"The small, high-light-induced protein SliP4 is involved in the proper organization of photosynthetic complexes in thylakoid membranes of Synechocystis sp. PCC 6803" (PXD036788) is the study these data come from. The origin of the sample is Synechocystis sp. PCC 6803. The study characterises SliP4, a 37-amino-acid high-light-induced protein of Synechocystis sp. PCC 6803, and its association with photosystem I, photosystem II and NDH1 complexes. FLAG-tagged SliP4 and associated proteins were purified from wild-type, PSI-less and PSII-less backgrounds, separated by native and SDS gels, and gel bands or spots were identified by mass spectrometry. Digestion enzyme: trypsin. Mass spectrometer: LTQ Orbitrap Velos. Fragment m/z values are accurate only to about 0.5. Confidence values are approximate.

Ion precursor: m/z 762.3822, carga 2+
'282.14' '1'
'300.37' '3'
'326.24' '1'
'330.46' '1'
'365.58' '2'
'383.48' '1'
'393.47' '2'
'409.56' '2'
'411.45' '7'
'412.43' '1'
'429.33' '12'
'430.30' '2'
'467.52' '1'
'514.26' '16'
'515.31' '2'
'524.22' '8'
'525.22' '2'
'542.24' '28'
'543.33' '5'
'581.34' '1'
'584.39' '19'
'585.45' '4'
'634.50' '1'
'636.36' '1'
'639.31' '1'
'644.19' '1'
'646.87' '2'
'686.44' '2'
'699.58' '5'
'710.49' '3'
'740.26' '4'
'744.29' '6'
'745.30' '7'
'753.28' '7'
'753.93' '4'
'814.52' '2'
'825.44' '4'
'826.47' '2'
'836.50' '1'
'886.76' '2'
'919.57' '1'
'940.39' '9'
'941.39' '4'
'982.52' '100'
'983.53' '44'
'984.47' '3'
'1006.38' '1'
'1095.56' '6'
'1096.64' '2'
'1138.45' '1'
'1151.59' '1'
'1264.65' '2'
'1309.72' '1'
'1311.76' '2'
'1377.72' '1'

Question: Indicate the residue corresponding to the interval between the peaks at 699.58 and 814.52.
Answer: The distance between the peaks is 114.94, which fits the residue mass of aspartate (D), 115.03.

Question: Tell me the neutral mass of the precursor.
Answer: Neutral mass = 2 × (m/z − 1.00728) = 1522.750 Da.

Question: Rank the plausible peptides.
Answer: PDSEIPADDPNLLK
Conf.: 99%

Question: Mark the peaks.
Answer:
ion	m/z
b(3)	300.37
b(4)	429.33
b(4) 13C	430.30
a(5)	514.26
b(5)-H2O	524.22
b(5)-H2O 13C	525.22
b(5)	542.24
b(5) 13C	543.33
y(5)	584.39
y(5) 13C	585.45
y(6)	699.58
b(7)	710.49
y(7)	814.52
b(8)	825.44
b(8) 13C	826.47
b(9)	940.39
b(9) 13C	941.39
y(9)	982.52
y(9) 13C	983.53
y(10)	1095.56
y(10) 13C	1096.64
b(12)	1264.65
y(12)	1311.76
b(13)	1377.72

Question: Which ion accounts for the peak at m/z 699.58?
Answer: The peak at m/z 699.58 is assigned to y(6), which represents the last 6 residues (DPNLLK), charge 1+.

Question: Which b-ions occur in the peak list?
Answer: b3, b4, b5, b7, b8, b9, b12 and b13.

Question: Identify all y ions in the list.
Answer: y5, y6, y7, y9, y10 and y12.

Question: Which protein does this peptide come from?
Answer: Putative zinc metalloprotease slr1821 (slr1821, P73714), residues 74 to 87.